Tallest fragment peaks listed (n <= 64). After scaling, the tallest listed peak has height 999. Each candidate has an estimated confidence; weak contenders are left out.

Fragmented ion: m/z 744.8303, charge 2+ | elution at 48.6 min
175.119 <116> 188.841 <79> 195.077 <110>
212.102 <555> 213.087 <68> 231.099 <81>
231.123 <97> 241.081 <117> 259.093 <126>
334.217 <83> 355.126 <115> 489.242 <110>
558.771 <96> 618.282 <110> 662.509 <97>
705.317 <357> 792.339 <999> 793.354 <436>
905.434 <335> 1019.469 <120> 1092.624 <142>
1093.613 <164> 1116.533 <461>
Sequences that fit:
1. EENPNISSEENAR - 99%
Elemental formula: C58H93N19O27
Mass error: -1.9 ppm
Matched intensity: 74%
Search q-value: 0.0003
Observed mass: 1487.646 Da
Stretches of unproven order: E10-A12
Fragment ions: 175.12 y1 | 489.24 y4 | 618.28 y5 | 705.32 y6 | 792.34 y7 | 905.43 y8 | 1019.47 y9 | 1116.53 y10 | 558.77 y10²⁺ | 259.09 b2 | 241.08 b2-H2O | 355.13 b3-H2O | 231.10 a2 | 212.10 int(NP)

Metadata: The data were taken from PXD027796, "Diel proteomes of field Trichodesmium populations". The sample: organism: Trichodesmium; material: colonies of mixed morphology; setting: open ocean surface, subtropical Atlantic; extract: SDS protein extract, tryptic digest. The peptides result from digestion with trypsin. Instrument used: Q Exactive HF.